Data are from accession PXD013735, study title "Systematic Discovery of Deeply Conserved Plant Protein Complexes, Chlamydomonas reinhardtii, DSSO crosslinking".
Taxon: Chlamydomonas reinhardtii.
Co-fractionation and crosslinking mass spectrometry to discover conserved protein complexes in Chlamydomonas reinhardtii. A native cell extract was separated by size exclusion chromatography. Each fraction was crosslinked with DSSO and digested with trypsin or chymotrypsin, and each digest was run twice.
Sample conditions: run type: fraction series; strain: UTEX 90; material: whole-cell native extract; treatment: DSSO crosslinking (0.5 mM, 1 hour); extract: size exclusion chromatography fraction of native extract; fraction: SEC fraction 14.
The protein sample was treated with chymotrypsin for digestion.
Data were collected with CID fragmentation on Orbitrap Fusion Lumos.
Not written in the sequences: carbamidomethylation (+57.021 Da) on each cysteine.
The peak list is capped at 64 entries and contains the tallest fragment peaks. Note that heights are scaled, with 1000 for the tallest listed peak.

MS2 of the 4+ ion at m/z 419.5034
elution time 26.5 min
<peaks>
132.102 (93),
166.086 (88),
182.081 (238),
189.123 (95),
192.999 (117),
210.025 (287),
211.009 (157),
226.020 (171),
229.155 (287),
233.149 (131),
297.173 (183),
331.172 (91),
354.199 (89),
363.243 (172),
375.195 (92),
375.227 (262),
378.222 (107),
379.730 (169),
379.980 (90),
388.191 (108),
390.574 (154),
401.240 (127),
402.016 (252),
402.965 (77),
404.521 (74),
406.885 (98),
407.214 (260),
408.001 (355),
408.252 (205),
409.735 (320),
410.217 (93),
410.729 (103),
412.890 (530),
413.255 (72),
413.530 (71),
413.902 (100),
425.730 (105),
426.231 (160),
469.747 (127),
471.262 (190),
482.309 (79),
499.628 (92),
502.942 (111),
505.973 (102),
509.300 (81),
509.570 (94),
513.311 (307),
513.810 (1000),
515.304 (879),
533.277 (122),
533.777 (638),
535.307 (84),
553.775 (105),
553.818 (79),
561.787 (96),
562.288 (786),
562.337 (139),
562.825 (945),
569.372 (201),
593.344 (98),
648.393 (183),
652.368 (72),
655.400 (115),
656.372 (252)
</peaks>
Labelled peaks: none
Candidate: none found
Neutral mass: 1673.984 Da